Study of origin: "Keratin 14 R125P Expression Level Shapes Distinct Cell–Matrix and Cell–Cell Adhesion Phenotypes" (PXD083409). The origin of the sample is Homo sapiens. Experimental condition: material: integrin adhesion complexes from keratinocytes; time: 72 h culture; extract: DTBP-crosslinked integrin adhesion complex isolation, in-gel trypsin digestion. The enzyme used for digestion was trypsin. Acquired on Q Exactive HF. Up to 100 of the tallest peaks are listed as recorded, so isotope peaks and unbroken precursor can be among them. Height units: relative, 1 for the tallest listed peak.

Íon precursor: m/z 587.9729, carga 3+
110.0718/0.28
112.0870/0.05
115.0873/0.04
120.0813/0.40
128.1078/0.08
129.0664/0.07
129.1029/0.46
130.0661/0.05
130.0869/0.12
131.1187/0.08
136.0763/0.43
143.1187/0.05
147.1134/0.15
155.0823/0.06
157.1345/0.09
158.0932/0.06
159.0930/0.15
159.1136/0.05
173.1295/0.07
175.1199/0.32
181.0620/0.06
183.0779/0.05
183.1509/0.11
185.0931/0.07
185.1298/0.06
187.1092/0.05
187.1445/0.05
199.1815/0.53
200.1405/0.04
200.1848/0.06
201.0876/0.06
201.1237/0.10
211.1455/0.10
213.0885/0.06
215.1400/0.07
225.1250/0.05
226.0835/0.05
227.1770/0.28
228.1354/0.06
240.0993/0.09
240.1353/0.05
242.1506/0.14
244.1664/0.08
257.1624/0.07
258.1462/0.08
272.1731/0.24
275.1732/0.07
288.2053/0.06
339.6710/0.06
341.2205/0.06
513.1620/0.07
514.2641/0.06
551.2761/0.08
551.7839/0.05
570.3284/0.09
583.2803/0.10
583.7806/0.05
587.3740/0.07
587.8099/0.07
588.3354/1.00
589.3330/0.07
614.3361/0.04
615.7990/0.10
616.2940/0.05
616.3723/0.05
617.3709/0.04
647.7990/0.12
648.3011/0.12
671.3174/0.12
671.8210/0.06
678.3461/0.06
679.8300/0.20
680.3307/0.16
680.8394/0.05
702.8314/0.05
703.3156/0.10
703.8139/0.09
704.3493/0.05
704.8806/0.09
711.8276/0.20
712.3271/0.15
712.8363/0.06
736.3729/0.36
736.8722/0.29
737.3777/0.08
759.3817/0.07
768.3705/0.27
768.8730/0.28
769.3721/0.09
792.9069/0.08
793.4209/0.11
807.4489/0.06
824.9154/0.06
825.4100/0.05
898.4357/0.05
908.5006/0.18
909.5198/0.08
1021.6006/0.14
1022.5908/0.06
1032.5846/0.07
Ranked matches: {"LLIQESVWDEAM[Oxidation]RR": "almost certain"}
Chemical formula: C76H124N22O24S | Mass error: +5.1 ppm | Backbone bonds with an ion: 7 of 13 | Organism: Homo sapiens | Neutral mass: 1760.897 Da | Stretches of unproven order: S6-D9, E10-R13
What each peak is: 175.1199 -> y1, 678.3461 -> y5, 339.6710 -> y5²⁺, 583.2803 -> y9²⁺, 647.7990 -> y10²⁺, 711.8276 -> y11²⁺, 768.3705 -> y12²⁺, 824.9154 -> y13²⁺, 227.1770 -> b2, 158.0932 -> y1-NH3, 614.3361 -> y5-CH4SO, 551.2761 -> y9-CH4SO²⁺, 615.7990 -> y10-CH4SO²⁺, 679.8300 -> y11-CH4SO²⁺, 702.8314 -> y11-H2O²⁺, 703.3156 -> y11-NH3²⁺, 736.3729 -> y12-CH4SO²⁺, 199.1815 -> a2, 112.0870 -> immonium R-NH3, 159.0930 -> immonium W, 200.1848 -> a2+i, 583.7806 -> y9²⁺+i, 648.3011 -> y10²⁺+i, 680.3307 -> y11-CH4SO²⁺+i, 703.8139 -> y11-NH3²⁺+i, 712.3271 -> y11²⁺+i, 736.8722 -> y12-CH4SO²⁺+i, 737.3777 -> y12-CH4SO²⁺+2i, 768.8730 -> y12²⁺+i, 769.3721 -> y12²⁺+2i, 825.4100 -> y13²⁺+i